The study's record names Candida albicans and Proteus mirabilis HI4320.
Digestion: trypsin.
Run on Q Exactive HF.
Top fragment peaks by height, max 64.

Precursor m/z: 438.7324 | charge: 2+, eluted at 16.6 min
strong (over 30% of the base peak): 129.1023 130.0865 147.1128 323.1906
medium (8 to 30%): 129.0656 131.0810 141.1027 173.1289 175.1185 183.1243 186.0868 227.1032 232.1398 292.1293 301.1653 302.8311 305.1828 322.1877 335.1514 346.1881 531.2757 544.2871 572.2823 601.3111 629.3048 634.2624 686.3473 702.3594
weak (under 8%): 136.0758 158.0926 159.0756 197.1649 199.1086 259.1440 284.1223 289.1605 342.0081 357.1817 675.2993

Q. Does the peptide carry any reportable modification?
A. Yes: an acetaldehyde adduct on the N-terminus.

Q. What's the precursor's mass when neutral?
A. The expression (m/z − 1.00728) × 2 evaluates to 875.450 Da.

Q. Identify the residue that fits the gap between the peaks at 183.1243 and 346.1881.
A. The peaks are 163.0638 apart, matching tyrosine (Y) with residue mass 163.0633.

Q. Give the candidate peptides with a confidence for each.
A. [Delta:H(2)C(2)]-RYPEGTK, 85%

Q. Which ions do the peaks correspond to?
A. y1 = 147.1128; y3 = 305.1828; y5 = 531.2757; b1 = 183.1243; b2 = 346.1881; b4 = 572.2823; b5 = 629.3048; y1-H2O = 129.1023; y1-NH3 = 130.0865; a4 = 544.2871; a5 = 601.3111; internal PEG = 284.1223; imm Y = 136.0758

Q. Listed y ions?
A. y1, y3 and y5.

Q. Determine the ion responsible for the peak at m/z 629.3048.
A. The ion at m/z 629.3048 is b5, corresponding to the first 5 residues (RYPEG), charge 1+.